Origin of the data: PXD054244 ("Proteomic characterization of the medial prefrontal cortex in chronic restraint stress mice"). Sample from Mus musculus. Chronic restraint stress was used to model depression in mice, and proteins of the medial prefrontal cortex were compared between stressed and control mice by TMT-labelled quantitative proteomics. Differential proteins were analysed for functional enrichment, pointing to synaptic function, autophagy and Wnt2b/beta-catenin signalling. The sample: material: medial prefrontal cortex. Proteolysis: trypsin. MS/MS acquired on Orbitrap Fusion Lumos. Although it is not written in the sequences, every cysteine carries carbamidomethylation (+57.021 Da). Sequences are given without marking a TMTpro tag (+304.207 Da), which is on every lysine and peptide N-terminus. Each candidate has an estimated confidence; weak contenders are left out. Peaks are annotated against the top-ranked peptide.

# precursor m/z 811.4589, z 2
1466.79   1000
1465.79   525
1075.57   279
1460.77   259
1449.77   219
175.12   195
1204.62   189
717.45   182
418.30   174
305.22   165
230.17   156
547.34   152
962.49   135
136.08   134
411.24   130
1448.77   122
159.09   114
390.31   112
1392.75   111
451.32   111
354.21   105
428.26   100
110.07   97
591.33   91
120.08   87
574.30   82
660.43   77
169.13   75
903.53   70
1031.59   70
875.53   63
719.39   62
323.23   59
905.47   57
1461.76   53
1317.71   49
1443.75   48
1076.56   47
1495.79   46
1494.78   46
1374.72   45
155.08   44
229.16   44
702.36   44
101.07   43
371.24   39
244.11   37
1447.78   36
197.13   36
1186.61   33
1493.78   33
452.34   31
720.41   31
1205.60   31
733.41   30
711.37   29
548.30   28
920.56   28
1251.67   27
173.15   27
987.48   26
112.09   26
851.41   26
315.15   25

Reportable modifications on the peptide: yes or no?
No, none to report.

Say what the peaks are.
- 175.12: y1
- 371.24: y3
- 428.26: y4
- 591.33: y5
- 719.39: y6
- 905.47: y7
- 962.49: y8
- 1075.57: y9
- 1204.62: y10
- 418.30: b1
- 547.34: b2
- 660.43: b3
- 717.45: b4
- 903.53: b5
- 1031.59: b6
- 1251.67: b8
- 354.21: y3-17
- 411.24: y4-17
- 574.30: y5-17
- 702.36: y6-17
- 1186.61: y10-18
- 390.31: a1
- 875.53: a5
- 155.08: internal GP
- 169.13: internal PV-28
- 197.13: internal PV
- 244.11: internal GW
- 315.15: internal WQ
- 101.07: imm(Q)
- 112.09: imm(R-17)
- 136.08: imm(Y)
- 159.09: imm(W)
- 305.22: whole tag

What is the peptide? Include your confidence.
#1 IELGWQYGPVR: very strong, 99%